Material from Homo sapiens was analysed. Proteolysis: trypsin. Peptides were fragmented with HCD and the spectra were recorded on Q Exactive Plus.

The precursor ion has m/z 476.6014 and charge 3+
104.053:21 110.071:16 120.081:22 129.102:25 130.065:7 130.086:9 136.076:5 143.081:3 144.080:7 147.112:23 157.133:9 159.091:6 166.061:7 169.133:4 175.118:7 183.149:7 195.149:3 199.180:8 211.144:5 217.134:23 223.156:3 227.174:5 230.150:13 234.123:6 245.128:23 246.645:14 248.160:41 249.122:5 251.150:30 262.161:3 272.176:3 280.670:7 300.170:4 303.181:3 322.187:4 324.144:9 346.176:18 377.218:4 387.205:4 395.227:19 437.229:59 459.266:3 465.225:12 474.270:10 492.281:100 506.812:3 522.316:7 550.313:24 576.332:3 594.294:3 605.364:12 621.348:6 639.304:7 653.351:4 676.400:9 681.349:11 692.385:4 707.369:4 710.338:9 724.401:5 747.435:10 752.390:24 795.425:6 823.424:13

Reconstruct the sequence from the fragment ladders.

The precursor, m/z 476.6014 with charge state 3+, has neutral mass 1426.782 Da.

Starting from water plus a proton (19.018), the y series reads from the C-terminus:
y1 147.112: +128.094 = K
y2 248.160: +101.048 = T
y3 395.227: +147.067 = F
y4 492.281: +97.054 = P
y5 605.364: +113.083 = L/I
y6 676.400: +71.036 = A
y7 747.435: +71.035 = A
From the final y ion to the full peptide (MH+): 680.35 = an unresolved gap

b ions read from the N-terminal end; the starting point is a proton (1.007):
b2 251.150: +250.143 = perhaps H + L/I (order unknown)
b3 437.229: +186.079 = W
b4 550.313: +113.084 = L/I
b5 681.349: +131.036 = M
b6 752.390: +71.041 = A
b7 823.424: +71.034 = A

The steps fix [250.143 Da]WLMAALPFTK, where a mass stands for residues that they leave open. Leu and Ile weigh the same, so both are written L.

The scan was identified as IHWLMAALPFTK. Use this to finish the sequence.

IH weighs 250.143, for the gap of 250.143.
The whole peptide comes to 1426.780 Da, against 1426.782 measured.

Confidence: very strong, 99%
Interpreted peaks: 104.053 = imm M; 110.071 = imm H; 120.081 = imm F; 129.102 = y1-H2O; 130.086 = y1-NH3; 143.081 = int. AA; 147.112 = y1; 159.091 = imm W; 183.149 = int. LP-CO; 211.144 = int. LP; 217.134 = int. PF-CO; 223.156 = a2; 230.150 = y2-H2O; 245.128 = int. PF; 246.645 = y4^2+; 248.160 = y2; 249.122 = int. FT; 251.150 = b2; 272.176 = int. WL-CO; 300.170 = int. WL; 324.144 = int. HW; 346.176 = int. PFT; 377.218 = y3-H2O; 387.205 = int. LMAA; 395.227 = y3; 437.229 = b3; 474.270 = y4-H2O; 492.281 = y4; 522.316 = a4; 550.313 = b4; 605.364 = y5; 676.400 = y6; 681.349 = b5; 747.435 = y7; 752.390 = b6; 823.424 = b7